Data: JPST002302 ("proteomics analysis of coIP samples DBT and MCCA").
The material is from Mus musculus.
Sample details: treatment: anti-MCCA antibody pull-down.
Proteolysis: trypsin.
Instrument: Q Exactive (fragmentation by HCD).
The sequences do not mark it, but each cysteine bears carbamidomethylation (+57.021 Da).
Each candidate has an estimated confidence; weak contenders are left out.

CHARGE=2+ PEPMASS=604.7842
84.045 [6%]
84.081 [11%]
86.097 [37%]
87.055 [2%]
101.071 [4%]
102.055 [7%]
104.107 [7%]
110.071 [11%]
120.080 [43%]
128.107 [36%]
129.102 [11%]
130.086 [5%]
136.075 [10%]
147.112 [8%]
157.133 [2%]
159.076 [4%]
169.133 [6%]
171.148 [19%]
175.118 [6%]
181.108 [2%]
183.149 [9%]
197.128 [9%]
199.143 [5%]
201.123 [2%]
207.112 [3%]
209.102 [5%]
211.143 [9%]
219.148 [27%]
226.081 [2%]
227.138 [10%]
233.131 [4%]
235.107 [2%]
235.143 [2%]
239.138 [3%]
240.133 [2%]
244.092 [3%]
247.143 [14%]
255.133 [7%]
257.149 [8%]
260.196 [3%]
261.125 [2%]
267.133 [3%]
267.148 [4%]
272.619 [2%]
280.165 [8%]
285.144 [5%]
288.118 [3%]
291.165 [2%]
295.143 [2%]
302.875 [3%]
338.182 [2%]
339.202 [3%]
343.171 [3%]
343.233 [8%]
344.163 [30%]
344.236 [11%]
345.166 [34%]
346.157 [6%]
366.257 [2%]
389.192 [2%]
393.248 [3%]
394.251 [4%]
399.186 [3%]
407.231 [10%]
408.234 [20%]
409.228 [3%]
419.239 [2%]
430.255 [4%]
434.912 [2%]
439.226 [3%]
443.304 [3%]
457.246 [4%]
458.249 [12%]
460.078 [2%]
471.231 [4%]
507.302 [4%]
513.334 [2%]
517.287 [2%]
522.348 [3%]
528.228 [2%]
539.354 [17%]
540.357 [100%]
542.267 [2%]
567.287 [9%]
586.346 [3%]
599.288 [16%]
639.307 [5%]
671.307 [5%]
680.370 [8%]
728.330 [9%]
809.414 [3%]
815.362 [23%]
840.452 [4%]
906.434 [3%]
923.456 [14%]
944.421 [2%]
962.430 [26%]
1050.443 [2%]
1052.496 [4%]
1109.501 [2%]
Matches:
* VFFSEGAQAN[-17.0265]R (weak)
* VFFSEGAQ[-17.0265]ANR (very weak)
Measured neutral mass: 1207.554 Da
Peak labels, assuming the first: 175.118: y1 | 343.171: y3 | 471.231: y4 | 542.267: y5 | 599.288: y6 | 728.330: y7 | 815.362: y8 | 962.430: y9 | 1109.501: y10 | 247.143: b2 | 944.421: y9-H2O | 219.148: a2 | 84.045: immonium E-H2O | 101.071: immonium Q | 102.055: immonium E | 120.080: immonium F